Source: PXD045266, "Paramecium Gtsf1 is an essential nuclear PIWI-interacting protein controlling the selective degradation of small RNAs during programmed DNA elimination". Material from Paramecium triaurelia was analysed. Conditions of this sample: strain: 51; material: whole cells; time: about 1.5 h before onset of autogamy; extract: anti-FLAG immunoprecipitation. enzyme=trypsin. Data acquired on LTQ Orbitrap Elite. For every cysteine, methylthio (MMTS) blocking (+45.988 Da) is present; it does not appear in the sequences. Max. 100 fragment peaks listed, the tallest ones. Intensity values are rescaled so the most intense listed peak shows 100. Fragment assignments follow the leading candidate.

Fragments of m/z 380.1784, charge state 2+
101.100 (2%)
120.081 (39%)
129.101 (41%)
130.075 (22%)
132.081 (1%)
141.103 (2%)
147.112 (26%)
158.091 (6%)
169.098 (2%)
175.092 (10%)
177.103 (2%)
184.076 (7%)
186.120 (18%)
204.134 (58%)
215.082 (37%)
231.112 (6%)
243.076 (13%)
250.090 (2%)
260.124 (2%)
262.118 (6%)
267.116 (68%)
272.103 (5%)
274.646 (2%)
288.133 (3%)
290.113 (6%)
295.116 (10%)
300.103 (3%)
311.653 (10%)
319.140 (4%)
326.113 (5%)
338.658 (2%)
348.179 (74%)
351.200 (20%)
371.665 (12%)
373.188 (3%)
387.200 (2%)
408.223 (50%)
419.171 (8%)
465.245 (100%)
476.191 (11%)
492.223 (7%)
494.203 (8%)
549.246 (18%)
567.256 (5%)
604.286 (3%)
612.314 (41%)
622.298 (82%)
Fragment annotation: 147.112 = y1 +K, 204.134 = y2 +G, 351.200 = y3 +F, 408.223 = y4 +G, 465.245 = y5 +G, 612.314 = y6 +F, 129.101 = y1-H2O, 231.112 = b2-CH4SO, 288.133 = b3-CH4SO, 492.223 = b5-CH4SO, 549.246 = b6-CH4SO, 267.116 = a2, 348.179 = precursor-CH4SO(2+), 371.665 = precursor-NH3(2+), 262.118 = FGG internal, 319.140 = GGFG internal, 120.081 = immonium F
Putative peptide: M[+15.9949]FGGFGK [0.99]
Molecular formula: C35H50N8O9S
Precursor mass error: +0.1 ppm
Intensity explained: 66%
Bonds covered: 6 of 6
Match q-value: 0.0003